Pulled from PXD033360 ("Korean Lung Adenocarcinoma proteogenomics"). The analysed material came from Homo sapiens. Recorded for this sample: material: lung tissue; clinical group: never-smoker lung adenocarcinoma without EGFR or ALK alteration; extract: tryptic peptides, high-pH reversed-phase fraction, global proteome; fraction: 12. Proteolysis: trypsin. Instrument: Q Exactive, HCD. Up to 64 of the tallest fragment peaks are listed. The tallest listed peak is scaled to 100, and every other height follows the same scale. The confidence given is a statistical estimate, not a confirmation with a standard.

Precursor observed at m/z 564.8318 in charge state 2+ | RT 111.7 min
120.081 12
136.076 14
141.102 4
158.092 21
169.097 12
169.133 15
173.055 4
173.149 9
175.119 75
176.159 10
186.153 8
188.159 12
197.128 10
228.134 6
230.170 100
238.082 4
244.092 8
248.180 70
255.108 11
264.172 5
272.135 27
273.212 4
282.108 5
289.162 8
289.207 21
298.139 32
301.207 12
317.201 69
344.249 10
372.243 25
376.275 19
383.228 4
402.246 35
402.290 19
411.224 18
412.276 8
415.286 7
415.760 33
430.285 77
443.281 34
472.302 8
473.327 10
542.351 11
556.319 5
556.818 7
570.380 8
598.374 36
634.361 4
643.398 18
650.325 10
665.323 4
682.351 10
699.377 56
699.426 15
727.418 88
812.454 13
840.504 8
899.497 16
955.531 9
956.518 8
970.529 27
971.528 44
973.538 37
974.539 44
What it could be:
  (+229.16)-SLPAEINR (almost certain, 99%)
Modifications: a TMT 6/10/11-plex tag on the N-terminus; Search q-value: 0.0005; Protein match: Leucine-rich repeat-containing protein 40 (LRRC40, Q9H9A6); Residues: 211-218; Organism: Homo sapiens; Order not fixed by the main ion series: P3-A4
Annotated peaks:
120.081 12 n/a
136.076 14 n/a
141.102 4 internal PA-CO
158.092 21 y1-NH3
169.097 12 internal PA
169.133 15 n/a
173.055 4 n/a
173.149 9 n/a
175.119 75 y1
176.159 10 n/a
186.153 8 n/a
188.159 12 n/a
197.128 10 n/a
228.134 6 internal IN
230.170 100 tag ion
238.082 4 n/a
244.092 8 n/a
248.180 70 n/a
255.108 11 n/a
264.172 5 n/a
272.135 27 y2-NH3
273.212 4 n/a
282.108 5 n/a
289.162 8 y2
289.207 21 a1
298.139 32 internal PAE
301.207 12 n/a
317.201 69 b1
344.249 10 n/a
372.243 25 n/a
376.275 19 n/a
383.228 4 n/a
402.246 35 y3
402.290 19 a2
411.224 18 internal LPAE
412.276 8 b2-H2O
415.286 7 n/a
415.760 33 n/a
430.285 77 b2
443.281 34 n/a
472.302 8 n/a
473.327 10 n/a
542.351 11 n/a
556.319 5 p-NH3²⁺
556.818 7 n/a
570.380 8 a4
598.374 36 b4
634.361 4 n/a
643.398 18 n/a
650.325 10 n/a
665.323 4 n/a
682.351 10 y6-NH3
699.377 56 y6
699.426 15 a5
727.418 88 b5
812.454 13 y7
840.504 8 b6
899.497 16 n/a
955.531 9 n/a
956.518 8 n/a
970.529 27 n/a
971.528 44 n/a
973.538 37 n/a
974.539 44 n/a